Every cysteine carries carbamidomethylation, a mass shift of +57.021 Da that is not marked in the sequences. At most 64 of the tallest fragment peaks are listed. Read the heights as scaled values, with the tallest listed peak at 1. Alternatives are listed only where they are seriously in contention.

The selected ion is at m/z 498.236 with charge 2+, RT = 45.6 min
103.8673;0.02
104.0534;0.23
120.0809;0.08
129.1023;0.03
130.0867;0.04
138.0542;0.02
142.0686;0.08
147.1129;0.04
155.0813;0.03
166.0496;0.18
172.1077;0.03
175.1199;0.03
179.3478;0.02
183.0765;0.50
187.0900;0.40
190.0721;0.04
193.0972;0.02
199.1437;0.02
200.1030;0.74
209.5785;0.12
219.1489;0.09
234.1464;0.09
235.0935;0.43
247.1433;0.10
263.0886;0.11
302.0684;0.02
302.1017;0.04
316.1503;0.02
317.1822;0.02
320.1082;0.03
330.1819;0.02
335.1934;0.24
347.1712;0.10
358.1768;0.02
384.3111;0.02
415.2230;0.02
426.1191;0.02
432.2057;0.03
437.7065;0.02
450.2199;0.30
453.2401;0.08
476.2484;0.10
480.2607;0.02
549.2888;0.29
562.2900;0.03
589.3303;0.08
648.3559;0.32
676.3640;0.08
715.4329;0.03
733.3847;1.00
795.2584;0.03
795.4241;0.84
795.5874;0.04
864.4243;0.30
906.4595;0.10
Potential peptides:
- MMGSLETAR (confidence 0.99)
Chemical formula: C39H70N12O14S2
Calculated monoisotopic mass: 994.4576 Da
Explained intensity: 31%
Bonds covered: 6 of 8
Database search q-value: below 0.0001
Source protein: N-acetyltransferase (BSQ49_06420, A0A3S6QU66)
Protein positions: 100-108
Protein's organism: Liquorilactobacillus hordei
Order taken from the database: E6-A8
Ion assignments:
104.0534 immonium M
175.1199 y1
235.0935 a2
263.0886 b2
302.1017 b3-H2O
320.1082 b3
476.2484 y4
589.3303 y5
676.3640 y6
733.3847 y7
864.4243 y8
Probably mixed in: AQFVVDTSK/2 at m/z 497.76, with y1 147.1129, b2 200.1030, y2 234.1464, y3 335.1934, b3 347.1712, y4 450.2199, y5 549.2888, y6 648.3559, y7 795.4241

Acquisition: Sample conditions: organism: Liquorilactobacillus hordei; strain: TMW 1.1822; material: whole culture cells; treatment: none (single culture); time: 10 hour; medium: water kefir medium. Cleavage enzyme: trypsin. MS/MS on Q Exactive HF, fragmentation by HCD.